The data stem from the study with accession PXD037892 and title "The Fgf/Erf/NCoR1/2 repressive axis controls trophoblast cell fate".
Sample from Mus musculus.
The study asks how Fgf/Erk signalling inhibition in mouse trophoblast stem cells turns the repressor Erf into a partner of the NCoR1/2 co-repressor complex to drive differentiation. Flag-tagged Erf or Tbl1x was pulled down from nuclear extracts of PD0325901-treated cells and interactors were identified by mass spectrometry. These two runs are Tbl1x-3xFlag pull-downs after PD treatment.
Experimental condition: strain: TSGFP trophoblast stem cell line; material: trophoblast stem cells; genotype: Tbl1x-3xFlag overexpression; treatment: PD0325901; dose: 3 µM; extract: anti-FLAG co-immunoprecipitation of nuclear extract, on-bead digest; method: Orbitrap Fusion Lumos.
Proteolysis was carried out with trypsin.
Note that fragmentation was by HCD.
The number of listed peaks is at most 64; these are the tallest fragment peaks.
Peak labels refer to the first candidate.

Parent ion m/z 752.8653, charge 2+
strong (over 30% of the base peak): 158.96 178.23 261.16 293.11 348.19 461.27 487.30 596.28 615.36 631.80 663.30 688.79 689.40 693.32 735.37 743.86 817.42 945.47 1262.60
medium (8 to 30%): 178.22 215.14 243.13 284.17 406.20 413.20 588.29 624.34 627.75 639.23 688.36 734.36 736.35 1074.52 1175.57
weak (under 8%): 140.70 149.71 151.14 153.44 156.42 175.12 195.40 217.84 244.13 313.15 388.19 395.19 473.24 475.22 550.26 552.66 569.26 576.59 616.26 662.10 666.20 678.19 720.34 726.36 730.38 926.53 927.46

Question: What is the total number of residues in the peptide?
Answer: Residues: 13.

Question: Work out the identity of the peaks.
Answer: {"y4": 487.30, "y5 +Q": 615.36, "y6 +D": 730.38, "y7 +S": 817.42, "y8 +Q": 945.47, "y8^2": 473.24, "y9 +E": 1074.52, "y10 +T": 1175.57, "y10^2": 588.29, "y11 +S": 1262.60, "y11^2": 631.80, "b2 +EL": 243.13, "y8-18": 927.46, "b4-18": 413.20, "a2": 215.14, "precursor-18^2": 743.86, "internal QPS": 313.15}

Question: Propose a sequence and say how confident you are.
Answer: ELSTEQSDQPSRK
Match probability: 99%

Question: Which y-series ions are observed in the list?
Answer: y4, y5, y6, y7, y8, y9, y10 and y11.

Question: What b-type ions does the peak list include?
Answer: b2.